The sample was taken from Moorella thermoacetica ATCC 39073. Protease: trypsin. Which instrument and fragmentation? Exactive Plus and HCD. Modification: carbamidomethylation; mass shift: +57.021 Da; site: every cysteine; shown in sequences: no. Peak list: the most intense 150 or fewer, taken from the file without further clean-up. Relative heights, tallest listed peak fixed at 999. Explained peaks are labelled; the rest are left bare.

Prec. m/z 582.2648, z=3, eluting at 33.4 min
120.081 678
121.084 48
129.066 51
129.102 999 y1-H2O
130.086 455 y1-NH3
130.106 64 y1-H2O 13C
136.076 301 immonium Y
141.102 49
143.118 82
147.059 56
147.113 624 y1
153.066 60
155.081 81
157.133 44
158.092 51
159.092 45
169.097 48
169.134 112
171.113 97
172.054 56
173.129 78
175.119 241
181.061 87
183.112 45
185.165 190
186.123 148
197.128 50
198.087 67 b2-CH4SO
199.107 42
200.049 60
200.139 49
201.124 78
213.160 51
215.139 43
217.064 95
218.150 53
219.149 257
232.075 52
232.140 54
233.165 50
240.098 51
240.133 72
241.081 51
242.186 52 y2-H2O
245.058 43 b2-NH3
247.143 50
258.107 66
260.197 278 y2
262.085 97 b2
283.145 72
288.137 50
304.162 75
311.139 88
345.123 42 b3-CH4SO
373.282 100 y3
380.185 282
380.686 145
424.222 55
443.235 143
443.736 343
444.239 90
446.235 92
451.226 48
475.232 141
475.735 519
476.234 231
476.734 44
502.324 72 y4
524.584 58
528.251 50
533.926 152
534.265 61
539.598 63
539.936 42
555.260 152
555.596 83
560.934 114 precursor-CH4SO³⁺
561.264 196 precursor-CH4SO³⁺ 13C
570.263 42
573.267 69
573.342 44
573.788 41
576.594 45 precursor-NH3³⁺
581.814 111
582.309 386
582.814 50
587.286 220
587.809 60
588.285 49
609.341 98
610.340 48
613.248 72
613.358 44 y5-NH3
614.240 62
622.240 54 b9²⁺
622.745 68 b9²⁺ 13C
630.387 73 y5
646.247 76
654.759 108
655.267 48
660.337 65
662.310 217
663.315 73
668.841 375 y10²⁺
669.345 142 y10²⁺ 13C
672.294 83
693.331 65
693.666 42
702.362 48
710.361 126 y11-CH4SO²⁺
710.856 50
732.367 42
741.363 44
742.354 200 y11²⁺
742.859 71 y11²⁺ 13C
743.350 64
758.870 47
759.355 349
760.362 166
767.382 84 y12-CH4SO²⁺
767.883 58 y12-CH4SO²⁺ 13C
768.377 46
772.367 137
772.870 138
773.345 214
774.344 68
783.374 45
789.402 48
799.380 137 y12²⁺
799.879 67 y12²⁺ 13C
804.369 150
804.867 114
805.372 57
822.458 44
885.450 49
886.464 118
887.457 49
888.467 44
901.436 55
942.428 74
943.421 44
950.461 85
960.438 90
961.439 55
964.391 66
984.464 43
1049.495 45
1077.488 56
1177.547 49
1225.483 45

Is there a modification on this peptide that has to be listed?
Yes. Mods: oxidation on M1 and oxidation on M3.

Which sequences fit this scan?
M(ox)NM(ox)YREEEQEIIK
Est. probability: 99%

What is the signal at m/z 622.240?
The signal at m/z 622.240 corresponds to b9²⁺, namely the first 9 residues (MNMYREEEQ), charge 2+.

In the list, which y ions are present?
y1, y2, y3, y4, y5, y10, y11 and y12.

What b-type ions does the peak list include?
b2 and b9.